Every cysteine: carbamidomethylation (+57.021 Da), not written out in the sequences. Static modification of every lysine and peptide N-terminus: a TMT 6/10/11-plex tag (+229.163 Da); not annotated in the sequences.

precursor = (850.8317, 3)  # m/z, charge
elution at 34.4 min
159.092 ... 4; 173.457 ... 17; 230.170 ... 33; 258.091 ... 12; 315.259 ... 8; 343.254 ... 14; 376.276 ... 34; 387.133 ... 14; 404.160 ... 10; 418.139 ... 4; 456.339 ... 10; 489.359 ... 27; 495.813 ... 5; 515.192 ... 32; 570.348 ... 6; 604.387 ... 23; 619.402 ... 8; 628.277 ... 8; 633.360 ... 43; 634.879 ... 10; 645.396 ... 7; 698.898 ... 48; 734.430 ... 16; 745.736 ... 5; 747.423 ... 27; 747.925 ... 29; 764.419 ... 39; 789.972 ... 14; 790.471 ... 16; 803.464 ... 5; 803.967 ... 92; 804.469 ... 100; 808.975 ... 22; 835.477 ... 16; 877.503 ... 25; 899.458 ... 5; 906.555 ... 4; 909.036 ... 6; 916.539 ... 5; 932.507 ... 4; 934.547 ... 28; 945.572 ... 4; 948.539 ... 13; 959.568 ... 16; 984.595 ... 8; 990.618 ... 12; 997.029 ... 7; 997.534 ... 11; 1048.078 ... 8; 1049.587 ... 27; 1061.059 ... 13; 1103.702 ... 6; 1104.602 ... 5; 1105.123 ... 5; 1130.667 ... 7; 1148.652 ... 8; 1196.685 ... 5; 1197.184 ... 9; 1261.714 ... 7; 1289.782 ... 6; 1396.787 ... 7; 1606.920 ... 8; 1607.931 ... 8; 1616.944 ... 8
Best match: ILYDTVPVMWLKPCK
Confidence: firm, 99%
Formula: C112[13C]12H199N22[15N]3O27S2 | Neutral mass: 2549.473 Da
Assigned peaks: 159.092 [imm W], 230.170 [whole tag], 315.259 [a1], 343.254 [b1], 376.276 [y1], 456.339 [b2], 495.813 [y4 2+], 619.402 [b3], 633.360 [y3], 645.396 [y6 2+], 734.430 [b4], 808.975 [y9 2+], 835.477 [b5], 906.555 [a6], 909.036 [y11 2+], 916.539 [b6-H2O], 934.547 [b6], 959.568 [b12 2+], 984.595 [PVMWLK internal], 990.618 [y4], 1048.078 [y13 2+], 1103.702 [y5], 1130.667 [b8], 1261.714 [b9], 1289.782 [y6], 1616.944 [y9]

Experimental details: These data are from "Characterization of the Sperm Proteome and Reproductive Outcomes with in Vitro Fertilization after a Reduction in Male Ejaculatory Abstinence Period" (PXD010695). The sample under study is from Homo sapiens. The sample: material: sperm from semen; clinical group: normal. The enzyme used for digestion was trypsin. Which instrument and fragmentation? Orbitrap Fusion and HCD.